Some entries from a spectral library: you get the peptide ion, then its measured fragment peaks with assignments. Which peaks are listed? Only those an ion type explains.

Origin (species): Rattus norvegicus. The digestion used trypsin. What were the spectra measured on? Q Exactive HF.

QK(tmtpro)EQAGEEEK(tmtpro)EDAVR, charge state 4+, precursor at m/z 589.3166
175.119	15	y1
187.071	7	int(GE)
240.098	12	int(EQ-H2O)
258.108	6	int(EQ)
272.183	8	b2-H2O 2+
272.674	4	b2-NH3 2+
305.214	37	intact tag
336.704	7	b3-H2O 2+
337.195	8	b3-NH3 2+
345.225	26	y3
400.734	5	b4-H2O 2+
460.252	9	y4
544.341	60	b2-NH3
561.368	13	b2
631.340	6	y8-H2O 2+
673.385	27	b3-NH3
690.410	32	b3
724.373	7	y10-H2O 2+
759.891	4	y11-H2O 2+
801.442	10	b4-NH3
1021.600	15	y6
1150.637	19	y7
1279.680	33	y8
1390.715	4	y9-H2O
1408.724	20	y9
1465.745	100	y10
1536.782	91	y11
1646.830	6	y12-H2O
1647.815	21	y12-NH3
1664.840	20	y12
1775.866	5	y13-H2O
1793.882	18	y13
Estimated confidence: confident, 99%

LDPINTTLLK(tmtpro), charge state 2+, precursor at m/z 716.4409
183.149	71	int(PI-CO)
185.092	5	int(DP-CO)
188.103	3	int(NT-CO)
198.087	2	int(NT-H2O)
201.123	4	a2
211.144	29	int(PI)
213.087	5	int(DP)
216.098	13	int(NT)
228.134	3	int(IN)
229.118	8	b2
298.176	7	a3
305.215	9	intact tag
308.161	3	b3-H2O
325.187	36	int(PIN)
326.171	27	b3
411.260	5	a4
426.235	10	int(PINT)
439.255	3	b4
440.214	5	int(DPIN)
451.320	92	y1
527.282	4	int(PINTT)
553.298	3	b5
564.404	100	y2
593.380	4	y8-H2O 2+
593.872	5	y8-NH3 2+
602.385	4	y8 2+
654.346	3	b6
677.489	62	y3
737.383	3	b7-H2O
755.393	2	b7
760.527	4	y4-H2O
778.536	55	y4
861.574	4	y5-H2O
879.584	34	y5
975.617	9	y6-H2O
976.601	12	y6-NH3
993.627	49	y6
1106.710	5	y7
Estimated confidence: confident, 99%

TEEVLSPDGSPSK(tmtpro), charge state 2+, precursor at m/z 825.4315
157.097	2	int(SP-CO)
183.113	4	int(LS-H2O)
185.092	3	int(SP)
201.123	7	int(LS)
203.103	11	a2
213.087	6	b2-H2O
213.160	2	int(VL)
229.118	6	int(EV)
231.098	33	b2
259.092	6	int(EE)
270.108	3	int(PDG)
300.119	4	int(SPD)
305.214	3	intact tag
340.150	3	int(EEV-H2O)
342.129	5	b3-H2O
342.202	2	int(EVL)
357.141	7	int(SPDG)
358.161	5	int(EEV)
360.140	52	b3
413.203	2	int(LSPD)
431.213	9	a4
441.198	5	b4-H2O
451.320	13	y1
459.208	19	b4
538.352	7	y2
539.788	3	y8 2+
544.298	3	a5
554.282	4	b5-H2O
572.293	3	b5
617.394	2	y3-H2O
635.405	90	y3
641.315	2	b6-H2O
659.324	2	b6
722.437	12	y4
761.449	3	y5-H2O
779.458	35	y5
894.485	12	y6
973.527	10	y7-H2O
991.538	100	y7
1060.560	4	y8-H2O
1078.570	36	y8
1173.644	2	y9-H2O
1191.654	11	y9
Estimated confidence: confident, 99%

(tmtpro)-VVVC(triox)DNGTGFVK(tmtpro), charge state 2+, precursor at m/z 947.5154
120.081	6	Imm-F
305.215	22	intact tag
376.288	26	a1
404.283	100	b1
451.320	73	y1
475.357	6	a2
503.352	88	b2
550.389	29	y2
574.425	8	a3
602.420	90	b3
697.458	15	y3
754.479	37	y4
855.527	11	y5
894.540	3	y6-H2O
912.548	22	y6
1009.570	7	y7-NH3
1026.592	21	y7
1123.617	3	y8-H2O
1141.619	35	y8
1275.592	5	y9-NH3
1292.608	4	y9
Estimated confidence: probable, 90%

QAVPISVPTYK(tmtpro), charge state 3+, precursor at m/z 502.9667
136.076	34	Imm-Y
171.113	35	int(AV)
172.108	11	a2
181.097	12	int(PT-H2O)
182.092	13	b2-H2O
183.077	5	b2-NH3
183.149	34	int(PI-CO)
197.128	3	int(VP)
199.108	21	int(PT)
200.103	24	b2
211.144	18	int(PI)
271.176	4	a3
280.163	55	int(PIS-H2O)
282.145	9	b3-NH3
298.176	27	int(PIS)
299.171	45	b3
305.215	12	intact tag
396.224	3	b4
451.320	88	y1
568.346	4	a6
578.331	19	b6-H2O
596.340	14	b6
614.384	100	y2
695.409	4	b7
697.421	8	y3-H2O
715.431	74	y3
794.474	20	y4-H2O
812.484	57	y4
Estimated confidence: confident, 99%

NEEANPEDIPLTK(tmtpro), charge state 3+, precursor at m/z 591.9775
216.098	9	a2
226.082	5	b2-H2O
244.093	22	b2
305.215	11	intact tag
312.192	5	int(PLT)
324.119	5	int(PED-H2O)
342.130	51	int(PED)
373.136	17	b3
444.173	14	b4
451.320	53	y1
455.213	5	int(PEDI)
456.173	13	int(NPED)
541.190	5	b5-NH3
552.368	100	y2
558.217	19	b5
647.442	6	y3-H2O
665.453	39	y3
744.495	24	y4-H2O
762.505	88	y4
899.338	11	b8
1012.423	5	b9
Estimated confidence: confident, 99%